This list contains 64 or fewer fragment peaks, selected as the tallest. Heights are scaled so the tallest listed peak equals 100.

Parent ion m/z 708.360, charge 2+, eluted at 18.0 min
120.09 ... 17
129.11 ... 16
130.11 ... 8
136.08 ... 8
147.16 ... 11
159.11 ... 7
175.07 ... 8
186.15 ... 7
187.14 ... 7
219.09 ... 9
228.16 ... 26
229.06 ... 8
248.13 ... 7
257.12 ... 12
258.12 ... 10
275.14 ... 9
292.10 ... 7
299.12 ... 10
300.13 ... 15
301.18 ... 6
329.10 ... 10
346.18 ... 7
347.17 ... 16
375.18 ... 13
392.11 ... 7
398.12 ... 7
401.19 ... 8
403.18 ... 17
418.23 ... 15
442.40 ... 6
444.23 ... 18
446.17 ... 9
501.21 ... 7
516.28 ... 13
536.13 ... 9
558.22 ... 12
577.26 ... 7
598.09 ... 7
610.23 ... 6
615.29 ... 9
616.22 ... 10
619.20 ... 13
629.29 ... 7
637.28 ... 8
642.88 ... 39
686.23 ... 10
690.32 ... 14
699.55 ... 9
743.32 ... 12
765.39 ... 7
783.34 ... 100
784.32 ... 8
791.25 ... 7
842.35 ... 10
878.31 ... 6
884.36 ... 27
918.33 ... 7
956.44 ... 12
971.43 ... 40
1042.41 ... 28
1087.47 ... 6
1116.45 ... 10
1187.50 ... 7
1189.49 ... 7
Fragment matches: 147.16 y1 +K | 275.14 y2 +Q | 346.18 y3 +A | 403.18 y4 +G | 516.28 y5 +L | 615.29 y6 +V | 743.32 y7 +Q | 842.35 y8 +V | 956.44 y9 +N | 1116.45 y10 +C[Carbamidomethyl] | 1187.50 y11 +A | 642.88 y12 2+ +P | 300.13 b3 +MPA | 129.11 y1-H2O | 257.12 y2-H2O | 329.10 y3-NH3 | 783.34 b7-H2O | 699.55 prec-H2O 2+ | 784.32 b7-H2O M+1
Plausible peptides:
1. MPAC[Carbamidomethyl]NVQVLGAQK [0.99]
PTMs: carbamidomethylation on C4 | Calculated monoisotopic mass: 1414.7061 Da | Intensity explained: 40% | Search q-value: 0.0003 | Protein match: U4/U6 small nuclear ribonucleoprotein Prp31 (Prp31, Q9VUM1) | Residues: 252-264

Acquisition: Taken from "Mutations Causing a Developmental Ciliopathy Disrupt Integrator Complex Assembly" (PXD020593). Organisms in this study: Drosophila melanogaster and Homo sapiens. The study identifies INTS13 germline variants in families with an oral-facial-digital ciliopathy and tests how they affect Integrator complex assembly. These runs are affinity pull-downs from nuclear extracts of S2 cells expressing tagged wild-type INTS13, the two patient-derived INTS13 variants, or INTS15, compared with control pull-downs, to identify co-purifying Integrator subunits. Protease for the digest: trypsin. Note that the instrument was Orbitrap Fusion. The fragment scans are low resolution (about ±0.5 m/z).